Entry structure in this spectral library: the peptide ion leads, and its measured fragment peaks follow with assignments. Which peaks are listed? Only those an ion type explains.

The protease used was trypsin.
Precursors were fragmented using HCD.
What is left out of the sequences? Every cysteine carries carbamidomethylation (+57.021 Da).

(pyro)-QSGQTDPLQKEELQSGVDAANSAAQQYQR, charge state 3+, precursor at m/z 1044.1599
175.118 594 y1
186.087 272 int. GQ
242.149 135 int. LQ
273.118 344 int. SGQ
303.176 395 y2
339.201 286 int. PLQ
359.155 145 int. SGVD
366.138 341 b4-H2O
384.150 395 b4
466.238 487 y3
467.186 214 b5-H2O
485.197 280 b5
582.213 290 b6-H2O
594.297 538 y4
600.223 376 b6
662.798 113 b12^2
719.343 112 b13^2
722.354 640 y5
725.380 186 int. PLQKEE
783.367 274 b14^2
793.391 807 y6
810.358 180 b8
826.889 153 b15^2
846.394 206 b16-H2O^2
847.398 212 y16^2
864.428 583 y7
904.932 272 b17^2
951.460 653 y8
997.965 226 b19^2
1038.155 274 parent-H2O^3
1038.484 646 parent-NH3^3
1048.478 189 y9-NH3
1065.502 999 y9
1119.515 134 y10-NH3
1134.020 289 b22^2
1136.539 619 y10
1160.534 111 b23-H2O^2
1195.553 242 b11
1205.054 113 b24^2
1207.576 402 y11
1266.123 110 y23^2
1305.578 197 y12-NH3
1322.602 770 y12
1324.598 694 b12
1333.118 115 b26^2
1333.617 216 b26^2+i
1421.672 110 y13
1437.678 373 b13
1478.687 234 y14
1548.709 123 b14-NH3
1565.730 548 b14
1652.771 114 b15
1808.856 161 b17
Estimated probability: 0.99